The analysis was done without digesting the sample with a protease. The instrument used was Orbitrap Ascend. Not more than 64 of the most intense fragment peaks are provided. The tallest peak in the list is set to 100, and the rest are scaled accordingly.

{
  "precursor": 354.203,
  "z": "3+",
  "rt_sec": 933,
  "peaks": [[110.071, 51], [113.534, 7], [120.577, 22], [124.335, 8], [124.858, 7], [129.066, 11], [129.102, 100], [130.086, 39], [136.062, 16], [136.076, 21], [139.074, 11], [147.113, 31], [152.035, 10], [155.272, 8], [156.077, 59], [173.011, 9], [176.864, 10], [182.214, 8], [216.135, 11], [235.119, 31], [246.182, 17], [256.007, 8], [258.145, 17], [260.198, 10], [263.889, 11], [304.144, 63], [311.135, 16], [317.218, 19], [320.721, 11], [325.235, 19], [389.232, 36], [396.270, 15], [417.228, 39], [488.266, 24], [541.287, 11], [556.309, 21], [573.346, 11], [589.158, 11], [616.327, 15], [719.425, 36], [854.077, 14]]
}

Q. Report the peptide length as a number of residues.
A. Residues: 9.

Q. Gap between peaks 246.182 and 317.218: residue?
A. The step is 71.036; alanine (A) has residue mass 71.037 and matches it.

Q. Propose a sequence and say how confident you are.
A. RM[Oxidation]LAQQAVK (99%)

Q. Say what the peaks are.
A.
  129.102 y(1)-H2O
  130.086 y(1)-NH3
  147.113 y(1)
  246.182 y(2)
  304.144 b(2)
  317.218 y(3)
  389.232 a(3)
  417.228 b(3)
  488.266 b(4)
  556.309 y(5)-NH3
  616.327 b(5)

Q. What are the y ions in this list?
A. y1, y2 and y3.

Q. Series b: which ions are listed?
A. b2, b3, b4 and b5.

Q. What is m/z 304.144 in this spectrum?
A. m/z: 304.144 | Ion: b(2) | Description: the first 2 residues (RM), charge 1+